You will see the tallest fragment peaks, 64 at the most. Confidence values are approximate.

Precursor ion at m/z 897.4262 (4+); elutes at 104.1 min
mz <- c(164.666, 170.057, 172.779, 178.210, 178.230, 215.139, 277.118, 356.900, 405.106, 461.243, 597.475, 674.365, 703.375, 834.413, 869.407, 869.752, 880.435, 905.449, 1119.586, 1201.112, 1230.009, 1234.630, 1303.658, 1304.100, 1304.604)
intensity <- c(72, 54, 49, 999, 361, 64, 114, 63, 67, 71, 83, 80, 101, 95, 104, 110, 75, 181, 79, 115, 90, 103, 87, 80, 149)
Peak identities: a2 (215.139), y4 (461.243), y11^2 (674.365), y6 (703.375), y7 (834.413), y22^3 (869.407), y8 (905.449), y10 (1234.630)
Putative peptide: ELFEFVTDPSITHENMDAYLSK[GG]AMEIASQR [60%]; alternatively none of these [40%]

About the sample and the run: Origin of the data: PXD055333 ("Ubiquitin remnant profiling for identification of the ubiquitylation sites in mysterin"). The sample was taken from Homo sapiens. Enzyme: trypsin. Acquisition details: instrument Orbitrap Fusion Lumos, fragmentation HCD.